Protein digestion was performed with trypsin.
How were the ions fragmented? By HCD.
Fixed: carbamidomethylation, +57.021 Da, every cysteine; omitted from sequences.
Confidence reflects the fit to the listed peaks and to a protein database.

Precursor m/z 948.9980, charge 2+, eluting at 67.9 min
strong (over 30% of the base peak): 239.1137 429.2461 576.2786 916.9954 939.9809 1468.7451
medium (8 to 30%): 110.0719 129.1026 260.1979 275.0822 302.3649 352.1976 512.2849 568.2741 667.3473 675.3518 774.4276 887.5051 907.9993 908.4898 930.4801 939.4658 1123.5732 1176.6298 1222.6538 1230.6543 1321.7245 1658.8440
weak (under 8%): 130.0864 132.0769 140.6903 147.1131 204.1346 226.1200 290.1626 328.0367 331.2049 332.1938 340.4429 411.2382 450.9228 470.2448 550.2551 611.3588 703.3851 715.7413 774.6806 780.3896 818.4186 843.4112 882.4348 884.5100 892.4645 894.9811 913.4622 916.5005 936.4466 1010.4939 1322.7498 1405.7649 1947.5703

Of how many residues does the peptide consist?
18 residues in total.

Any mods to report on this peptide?
Yes. What should be reported: oxidation on M13.

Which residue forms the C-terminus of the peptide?
K, that is, lysine.

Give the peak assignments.
429.25: y5, 917.00: prec-CH4SO^2+, 239.11: b2, 1468.75: b13, 576.28: y6, 675.35: y7, 1321.72: b12, 667.35: b6, 1123.57: b10, 1230.65: y12, 129.10: y1-H2O, 1222.65: b11, 110.07: Imm-H, 568.27: b5, 774.43: y8, 352.20: b3, 887.51: y9, 512.28: y6-CH4SO, 147.11: y1, 1010.49: b9, 332.19: y4, 882.43: b8, 226.12: PGA internal, 130.09: y1-NH3, 204.13: y2

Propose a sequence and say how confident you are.
HTLSEVTNQLVVM[Oxidation]PGAGK
Chance of being right: 0.99